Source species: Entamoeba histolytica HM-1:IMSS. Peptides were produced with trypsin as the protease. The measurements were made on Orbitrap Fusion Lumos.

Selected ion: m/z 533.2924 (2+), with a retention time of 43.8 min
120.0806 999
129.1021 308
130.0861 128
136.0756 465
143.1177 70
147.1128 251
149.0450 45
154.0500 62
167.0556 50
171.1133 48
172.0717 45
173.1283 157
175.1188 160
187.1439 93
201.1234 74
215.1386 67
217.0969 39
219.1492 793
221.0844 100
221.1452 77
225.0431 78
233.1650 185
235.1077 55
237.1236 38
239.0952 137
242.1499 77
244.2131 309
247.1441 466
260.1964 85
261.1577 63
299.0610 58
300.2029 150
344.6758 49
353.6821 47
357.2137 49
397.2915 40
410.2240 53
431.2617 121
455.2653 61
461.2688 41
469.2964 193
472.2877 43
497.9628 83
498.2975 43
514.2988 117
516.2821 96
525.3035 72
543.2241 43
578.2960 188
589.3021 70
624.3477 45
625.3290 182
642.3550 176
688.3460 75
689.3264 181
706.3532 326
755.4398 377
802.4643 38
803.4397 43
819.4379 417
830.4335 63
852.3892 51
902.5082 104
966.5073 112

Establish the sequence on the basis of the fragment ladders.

Precursor m/z 533.2924, charge 2+, neutral mass 1064.570 Da.

y series, reading in from the C-terminus, initial value water plus a proton (19.018):
y1 147.1128: +128.0950 = K
y2 260.1964: +113.0836 = L/I
y4 431.2617: +171.0653 = a gap (could be G + N, in either order)
y5 578.2960: +147.0343 = M(+15.99)
y6 706.3532: +128.0572 = Q
y7 819.4379: +113.0847 = L/I
y8 966.5073: +147.0694 = F
MH+ exceeds the last y ion by 99.07, corresponding to V

From these steps alone: VFLQM(+15.99)[171.0653]LK. L is written for L/I.

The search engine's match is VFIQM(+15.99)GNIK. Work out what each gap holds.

GN accounts for the 171.0653 gap (calc. 171.064).
Calculated mass 1064.569 Da; observed 1064.570 Da.

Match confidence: 99%
Fragment matches:
120.0806 F immonium
219.1492 a2+
247.1441 b2+
819.4379 y7+
755.4398 y7-CH4SO+
706.3532 y6+
129.1021 y1-H2O+
147.1128 y1+
578.2960 y5+
233.1650 internal FI-CO
689.3264 y6-NH3+
642.3550 y6-CH4SO+
130.0861 y1-NH3+
431.2617 y4+
514.2988 y5-CH4SO+
966.5073 y8+
902.5082 y8-CH4SO+
260.1964 y2+
242.1499 internal IQ
261.1577 internal FI
410.2240 y7++
357.2137 y3-NH3+
353.6821 y6++
172.0717 internal GN